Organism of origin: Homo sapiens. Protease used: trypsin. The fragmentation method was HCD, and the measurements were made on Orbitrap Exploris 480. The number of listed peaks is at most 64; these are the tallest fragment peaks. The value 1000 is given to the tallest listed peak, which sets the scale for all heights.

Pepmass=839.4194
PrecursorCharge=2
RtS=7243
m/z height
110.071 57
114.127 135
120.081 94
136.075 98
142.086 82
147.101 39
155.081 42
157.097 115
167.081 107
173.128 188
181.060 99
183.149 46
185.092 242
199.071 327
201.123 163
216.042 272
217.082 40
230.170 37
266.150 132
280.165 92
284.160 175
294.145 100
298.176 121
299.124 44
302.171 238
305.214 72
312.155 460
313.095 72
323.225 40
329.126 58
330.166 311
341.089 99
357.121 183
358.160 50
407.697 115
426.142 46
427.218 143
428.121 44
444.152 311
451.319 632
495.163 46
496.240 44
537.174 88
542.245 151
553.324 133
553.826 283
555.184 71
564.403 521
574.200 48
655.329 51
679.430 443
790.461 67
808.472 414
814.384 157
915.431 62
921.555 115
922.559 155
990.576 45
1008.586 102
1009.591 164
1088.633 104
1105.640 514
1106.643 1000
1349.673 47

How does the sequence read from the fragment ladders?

The precursor sits at m/z 839.4194 with charge 2+, so the neutral mass is 1676.824 Da.

Reading the y ions from the C-terminus, with water plus a proton (19.018) as the start:
y1 451.319: +432.301 = K(+304.21)
y2 564.403: +113.084 = L/I
y3 679.430: +115.027 = D
y4 808.472: +129.042 = E
y5 921.555: +113.083 = L/I
y6 1008.586: +87.031 = S
y7 1105.640: +97.054 = P
Final y -> MH+: 572.19 = residues not identified by this step

Take a proton (1.007) as the start and read the b series from the N-terminus:
b2 217.082: +216.075 = a gap (could be D + T, or E + S, in either order)
b3 330.166: +113.084 = L/I

b 330.166 plus y 1105.640 differs from the neutral mass plus two protons by 243.03 = Y(+79.97)

Putting the steps together: (216.075 Da)LY[+79.9663]PSLEDLK[+304.2071]. This is not a full sequence. Any L could be I.

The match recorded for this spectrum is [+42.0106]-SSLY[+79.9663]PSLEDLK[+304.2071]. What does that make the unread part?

216.075 = [+42.0106]-SS (calculated 216.075)
Its calculated mass is 1676.823 Da, and the precursor gives 1676.824.

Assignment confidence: 98%
Ion assignments:
imm. Y 136.075
int PS-CO 157.097
int PS-H2O 167.081
int SL-CO 173.128
int PS 185.092
b2-H2O 199.071
int SL 201.123
imm. Y(ph) 216.042
b2 217.082
int PSL-H2O 280.165
int PSL 298.176
a3 302.171
whole tag 305.214
b3-H2O 312.155
int Y[+79.9663]P-CO 313.095
int LY[+79.9663]-CO 329.126
b3 330.166
int Y[+79.9663]P 341.089
int LY[+79.9663] 357.121
int LED 358.160
int SLY[+79.9663]-H2O 426.142
int PSLE 427.218
int Y[+79.9663]PS 428.121
int SLY[+79.9663] 444.152
y1 451.319
int PSLED 542.245
y7 2+ 553.324
b4-H2O 555.184
y2 564.403
int PSLEDL 655.329
y3 679.430
y4-H2O 790.461
y4 808.472
y5 921.555
y6-H2O 990.576
y6 1008.586
y7 1105.640